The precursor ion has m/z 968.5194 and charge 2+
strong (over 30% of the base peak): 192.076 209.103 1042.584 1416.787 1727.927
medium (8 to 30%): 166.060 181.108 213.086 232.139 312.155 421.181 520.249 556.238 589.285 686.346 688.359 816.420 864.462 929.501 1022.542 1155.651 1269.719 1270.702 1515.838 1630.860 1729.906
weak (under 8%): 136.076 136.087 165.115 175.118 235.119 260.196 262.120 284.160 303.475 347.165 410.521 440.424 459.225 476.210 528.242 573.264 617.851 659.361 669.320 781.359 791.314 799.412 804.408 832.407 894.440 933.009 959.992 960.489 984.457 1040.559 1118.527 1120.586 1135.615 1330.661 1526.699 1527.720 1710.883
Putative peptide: AHPDVFNILLQVLEDGR (high)
Mods: none; Monoisotopic mass: 1935.0214 Da; Precursor mass error: +1.5 ppm; Matched intensity: 74%; From protein: ClpC (BATR1942_19040, A0ABN3ZFB9); Precursor neutral mass: 1935.024 Da; Order not shown by the fragments: none
Assignments: 175.118 -> y1 | 232.139 -> y2 | 347.165 -> y3 | 476.210 -> y4 | 589.285 -> y5 | 688.359 -> y6 | 816.420 -> y7 | 929.501 -> y8 | 1042.584 -> y9 | 1155.651 -> y10 | 1269.719 -> y11 | 1416.787 -> y12 | 1515.838 -> y13 | 1630.860 -> y14 | 1727.927 -> y15 | 864.462 -> y15 2+ | 933.009 -> y16 2+ | 209.103 -> b2 | 421.181 -> b4 | 520.249 -> b5 | 781.359 -> b7 | 894.440 -> b8 | 1710.883 -> y15-NH3 | 181.108 -> a2 | 959.992 -> parent-NH3 2+ | 213.086 -> int PD | 235.119 -> int HP | 312.155 -> int PDV | 459.225 -> int PDVF | 573.264 -> int PDVFN | 686.346 -> int PDVFNI | 960.489 -> parent-NH3 2+ isotope

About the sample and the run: The analysed material came from Bacillus atrophaeus ATCC 9372. Recorded for this sample: strain: ATCC 9372; material: spores; extract: SDS-PAGE single band, trypsin digest. The protein sample was treated with trypsin for digestion. Run on Q Exactive HF.